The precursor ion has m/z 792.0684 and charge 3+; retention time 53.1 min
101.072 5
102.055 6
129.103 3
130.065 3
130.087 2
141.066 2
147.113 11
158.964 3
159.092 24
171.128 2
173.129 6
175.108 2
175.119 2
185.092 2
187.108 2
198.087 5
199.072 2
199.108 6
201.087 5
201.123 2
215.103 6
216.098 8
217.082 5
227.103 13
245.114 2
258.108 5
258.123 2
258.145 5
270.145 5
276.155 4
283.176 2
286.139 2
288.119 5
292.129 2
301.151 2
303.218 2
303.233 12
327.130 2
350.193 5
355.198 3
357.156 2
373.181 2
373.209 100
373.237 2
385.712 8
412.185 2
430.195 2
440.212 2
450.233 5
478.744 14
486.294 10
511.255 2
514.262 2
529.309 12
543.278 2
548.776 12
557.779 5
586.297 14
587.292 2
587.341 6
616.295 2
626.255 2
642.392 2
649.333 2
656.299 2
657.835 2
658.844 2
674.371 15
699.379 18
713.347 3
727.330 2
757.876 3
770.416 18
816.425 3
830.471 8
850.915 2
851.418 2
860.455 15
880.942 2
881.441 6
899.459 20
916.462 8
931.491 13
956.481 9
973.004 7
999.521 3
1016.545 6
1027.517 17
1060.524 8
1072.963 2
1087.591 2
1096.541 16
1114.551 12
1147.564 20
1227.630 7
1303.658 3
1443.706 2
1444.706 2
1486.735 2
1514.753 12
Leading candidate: RVDSQLAEGASLSEAWSTIPEK
Probability correct: 99%
Could also be: none in contention
Chemical formula: C102H164N28O37 | Precursor error: +0.9 ppm | Cleavages seen: 17 of 21 | Source protein: Photosystem II CP47 reaction center protein (psbB, P05429) | Measured neutral mass: 2373.183 Da | Order not shown by the fragments: R1-Q5
Annotation: 147.113 [y1], 276.155 [y2], 373.209 [y3], 187.108 [y3++], 486.294 [y4], 587.341 [y5], 674.371 [y6], 860.455 [y7], 931.491 [y8], 1060.524 [y9], 1147.564 [y10], 586.297 [b5], 699.379 [b6], 350.193 [b6++], 770.416 [b7], 385.712 [b7++], 899.459 [b8], 450.233 [b8++], 956.481 [b9], 478.744 [b9++], 1027.517 [b10], 514.262 [b10++], 1114.551 [b11], 557.779 [b11++], 1227.630 [b12], 657.835 [b13++], 1443.706 [b14], 1514.753 [b15], 757.876 [b15++], 850.915 [b16++], 129.103 [y1-H2O], 130.087 [y1-NH3], 258.145 [y2-H2O], 355.198 [y3-H2O], 881.441 [b8-H2O], 1096.541 [b11-H2O], 548.776 [b11-H2O++], 713.347 [b14-H2O++], 999.521 [a10], 173.129 [int(SL-CO)], 198.087 [int(SQ-H2O)], 199.072 [int(SE-H2O)], 199.108 [int(PE-CO)], 201.087 [int(AE)], 201.123 [int(SL)], 215.103 [int(VD)], 216.098 [int(SQ)], 217.082 [int(SE)], 227.103 [int(PE)], 258.108 [int(AEG)], 258.123 [int(AW)], 288.119 [int(SEA)], 430.195 [int(VDSQ)], 101.072 [Q immonium], 102.055 [E immonium], 159.092 [W immonium], 851.418 [b16++ M+1], 1444.706 [b14 M+1]

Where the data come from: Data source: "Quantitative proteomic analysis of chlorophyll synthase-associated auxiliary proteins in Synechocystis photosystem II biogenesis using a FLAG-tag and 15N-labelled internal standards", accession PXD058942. The analysed material came from Synechocystis sp. PCC 6803. Thylakoid membranes solubilized with dodecyl-maltoside and glycol-diosgenin; anti-FLAG immunoaffinity purification of FLAG-ChlG; eluate spiked with 15N-labelled concatenated peptide standard; Lys-C/trypsin digestion; LC-MS/MS on Q Exactive HF. Sample details: strain: FLAG-ChlG/ΔchlG/ΔhliC; genotype: FLAG-tagged ChlG, chlG deletion, hliC knockout; material: thylakoid membranes; treatment: high light (300 µmol photons m-2 s-1); time: 2 h high light; medium: BG11; extract: anti-FLAG pulldown of FLAG-ChlG complexes. Protease: trypsin. The instrument was Q Exactive HF.